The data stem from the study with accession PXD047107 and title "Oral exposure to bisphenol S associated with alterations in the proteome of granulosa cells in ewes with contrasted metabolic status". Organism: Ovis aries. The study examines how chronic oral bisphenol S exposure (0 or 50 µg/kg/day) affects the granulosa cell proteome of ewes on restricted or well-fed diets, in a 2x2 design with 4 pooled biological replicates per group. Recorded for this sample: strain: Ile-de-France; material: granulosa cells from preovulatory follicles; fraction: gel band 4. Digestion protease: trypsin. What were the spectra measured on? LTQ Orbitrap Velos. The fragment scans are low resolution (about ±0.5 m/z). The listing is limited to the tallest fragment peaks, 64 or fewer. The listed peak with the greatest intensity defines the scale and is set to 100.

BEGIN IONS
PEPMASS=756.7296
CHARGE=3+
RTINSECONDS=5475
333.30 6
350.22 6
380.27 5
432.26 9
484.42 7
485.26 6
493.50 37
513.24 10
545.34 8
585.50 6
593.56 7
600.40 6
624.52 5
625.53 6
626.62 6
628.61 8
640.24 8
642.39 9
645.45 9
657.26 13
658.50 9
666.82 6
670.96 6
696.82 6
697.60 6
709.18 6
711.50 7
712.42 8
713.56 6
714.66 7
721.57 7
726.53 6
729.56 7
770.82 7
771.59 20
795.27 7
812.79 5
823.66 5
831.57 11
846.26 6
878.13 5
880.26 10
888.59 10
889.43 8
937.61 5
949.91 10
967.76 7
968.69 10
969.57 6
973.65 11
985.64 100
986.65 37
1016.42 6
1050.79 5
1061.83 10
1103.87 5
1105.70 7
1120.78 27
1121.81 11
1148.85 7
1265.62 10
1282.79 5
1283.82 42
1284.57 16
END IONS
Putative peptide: ATVVC(pam)LISDFYPGSVNVVWK
Conf.: fairly confident
Elemental formula: C106H162N24O29S; Precursor mass error: +0.4 ppm; Backbone bonds with an ion: 12 of 19; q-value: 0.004; Organism: Ovis aries; Measured neutral mass: 2267.167 Da; Order not fixed by the main ion series: A1-V4, S8-D9, S14-V15, N16-V17
Peak annotations: y2 = 333.30, y3 = 432.26, y9++ = 493.50, b5 = 545.34, b11++ = 642.39, y5 = 645.45, y6-H2O = 726.53, b7 = 771.59, y7 = 831.57, y8 = 888.59, y16++ = 949.91, b18++ or y9-NH3 = 968.69, b9 = 973.65, y9 = 985.64, y9 isotope = 986.65, b19++ = 1061.83, b10 = 1120.78, b10 isotope = 1121.81, y10 = 1148.85, b11 = 1283.82